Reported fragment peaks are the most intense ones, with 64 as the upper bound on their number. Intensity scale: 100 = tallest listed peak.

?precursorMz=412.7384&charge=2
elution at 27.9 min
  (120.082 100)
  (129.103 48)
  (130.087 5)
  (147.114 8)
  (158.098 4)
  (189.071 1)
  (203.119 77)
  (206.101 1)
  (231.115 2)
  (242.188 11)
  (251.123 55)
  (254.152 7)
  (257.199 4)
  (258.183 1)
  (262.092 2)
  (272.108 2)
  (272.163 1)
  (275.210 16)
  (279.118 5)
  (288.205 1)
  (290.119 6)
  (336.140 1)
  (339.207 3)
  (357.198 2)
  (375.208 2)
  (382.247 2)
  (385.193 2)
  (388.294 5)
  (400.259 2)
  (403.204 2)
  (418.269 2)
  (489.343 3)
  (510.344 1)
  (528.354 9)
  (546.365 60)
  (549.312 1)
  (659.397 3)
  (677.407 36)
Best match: FMGTLKK (firm)
Modified residues: none | Molecular formula: C38H65N9O9S | Calculated monoisotopic mass: 823.4626 Da | Share of listed intensity explained: 80% | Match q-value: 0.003 | Protein: 60S ribosomal protein L3 (LOC113506956, A0A7E5WYP5) | Protein positions: 388-394 | Neutral mass: 823.462 Da | Termini: one end was not made by the enzyme
Fragment annotation:
147.114	y1
275.210	y2
388.294	y3
489.343	y4
546.365	y5
677.407	y6
339.207	y6(2+)
279.118	b2
336.140	b3
129.103	y1-H2O
130.087	y1-NH3
257.199	y2-H2O
258.183	y2-NH3
528.354	y5-H2O
659.397	y6-H2O
251.123	a2
189.071	int(MG)
242.188	int(LK)
254.152	int(GTL-H2O)
272.108	int(MGT-H2O)
272.163	int(GTL)
290.119	int(MGT)
400.259	int(GTLK)
403.204	int(MGTL)
120.082	imm F

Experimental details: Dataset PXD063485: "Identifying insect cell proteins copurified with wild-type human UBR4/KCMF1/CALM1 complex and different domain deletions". Biological source: Trichoplusia ni. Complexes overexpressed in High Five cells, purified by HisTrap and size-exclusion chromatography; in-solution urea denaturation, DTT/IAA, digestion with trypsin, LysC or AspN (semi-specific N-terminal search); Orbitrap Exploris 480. The sample: strain: High Five cells; material: purified recombinant human UBR4/KCMF1/CALM1 complex with copurified insect proteins; extract: HisTrap affinity and size-exclusion purification. Enzyme used for proteolysis: trypsin. Run on Orbitrap Exploris 480, fragmented with HCD.